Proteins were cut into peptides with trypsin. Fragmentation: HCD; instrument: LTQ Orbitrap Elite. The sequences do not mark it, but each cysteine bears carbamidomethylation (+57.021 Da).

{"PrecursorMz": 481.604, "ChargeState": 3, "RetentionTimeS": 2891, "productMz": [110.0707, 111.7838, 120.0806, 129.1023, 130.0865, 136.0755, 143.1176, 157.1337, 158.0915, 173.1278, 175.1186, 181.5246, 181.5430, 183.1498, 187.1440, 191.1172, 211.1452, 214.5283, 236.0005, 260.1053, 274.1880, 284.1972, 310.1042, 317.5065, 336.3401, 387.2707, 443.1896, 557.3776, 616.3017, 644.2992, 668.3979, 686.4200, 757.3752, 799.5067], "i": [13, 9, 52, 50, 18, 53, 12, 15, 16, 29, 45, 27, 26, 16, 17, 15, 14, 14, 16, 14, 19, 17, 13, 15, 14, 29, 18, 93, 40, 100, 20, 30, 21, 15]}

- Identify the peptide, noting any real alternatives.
  RQETELEGLLVR
Estimated probability: 0.99
Not ruled out: none found

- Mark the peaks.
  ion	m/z
y1	175.1186
y2	274.1880
y3	387.2707
y5	557.3776
y6	686.4200
y7	799.5067
b5	644.2992
b6	757.3752
y1-NH3	158.0915
a5	616.3017
internal GLL	284.1972

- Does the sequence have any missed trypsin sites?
  The peptide has 1, after R1.